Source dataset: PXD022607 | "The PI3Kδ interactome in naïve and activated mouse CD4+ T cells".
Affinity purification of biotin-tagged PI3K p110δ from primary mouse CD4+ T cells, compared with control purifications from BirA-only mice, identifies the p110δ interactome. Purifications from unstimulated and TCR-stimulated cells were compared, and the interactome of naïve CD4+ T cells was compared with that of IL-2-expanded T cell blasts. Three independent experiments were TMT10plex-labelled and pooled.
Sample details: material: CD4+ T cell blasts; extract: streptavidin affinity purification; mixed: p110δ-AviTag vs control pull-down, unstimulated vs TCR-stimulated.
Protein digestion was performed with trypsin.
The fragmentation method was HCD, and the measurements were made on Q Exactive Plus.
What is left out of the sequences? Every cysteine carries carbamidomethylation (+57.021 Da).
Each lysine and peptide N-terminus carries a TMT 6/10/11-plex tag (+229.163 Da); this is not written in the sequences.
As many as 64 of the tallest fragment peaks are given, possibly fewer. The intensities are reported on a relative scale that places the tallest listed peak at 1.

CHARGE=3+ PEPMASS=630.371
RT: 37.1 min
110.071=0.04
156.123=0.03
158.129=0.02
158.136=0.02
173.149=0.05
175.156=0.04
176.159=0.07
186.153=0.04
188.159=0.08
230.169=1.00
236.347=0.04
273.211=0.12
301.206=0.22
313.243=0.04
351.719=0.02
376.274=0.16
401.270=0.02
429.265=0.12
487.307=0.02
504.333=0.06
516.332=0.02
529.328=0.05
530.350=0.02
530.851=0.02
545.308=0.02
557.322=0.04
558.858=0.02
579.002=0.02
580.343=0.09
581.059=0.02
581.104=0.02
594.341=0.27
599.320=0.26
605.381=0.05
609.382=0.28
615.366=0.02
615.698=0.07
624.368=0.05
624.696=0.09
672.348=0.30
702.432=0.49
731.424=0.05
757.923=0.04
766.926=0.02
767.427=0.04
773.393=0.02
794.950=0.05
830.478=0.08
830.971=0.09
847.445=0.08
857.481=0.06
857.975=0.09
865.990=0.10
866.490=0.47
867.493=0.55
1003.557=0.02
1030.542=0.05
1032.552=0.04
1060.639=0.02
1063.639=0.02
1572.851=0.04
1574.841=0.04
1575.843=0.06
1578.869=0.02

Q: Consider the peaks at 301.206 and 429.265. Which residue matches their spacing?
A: The separation is 128.059, consistent with glutamine (Q) at residue mass 128.059.

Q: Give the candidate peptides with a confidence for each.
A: AQQDTGKPTQK (confident, 99%)

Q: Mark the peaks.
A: y1 = 376.27 | y2 = 504.33 | y3 = 605.38 | y4 = 702.43 | y4^2 = 351.72 | y5^2 = 530.35 | y6^2 = 558.86 | y7^2 = 609.38 | y10^2 = 794.95 | b1 = 301.21 | b2 = 429.27 | b3 = 557.32 | b4 = 672.35 | b5 = 773.39 | b7^2 = 594.34 | y2-NH3 = 487.31 | a1 = 273.21 | a2 = 401.27 | a3 = 529.33 | prec-H2O^3 = 624.37 | prec-NH3^3 = 624.70 | internal TGK = 516.33 | intact tag = 230.17 | y5^2+i = 530.85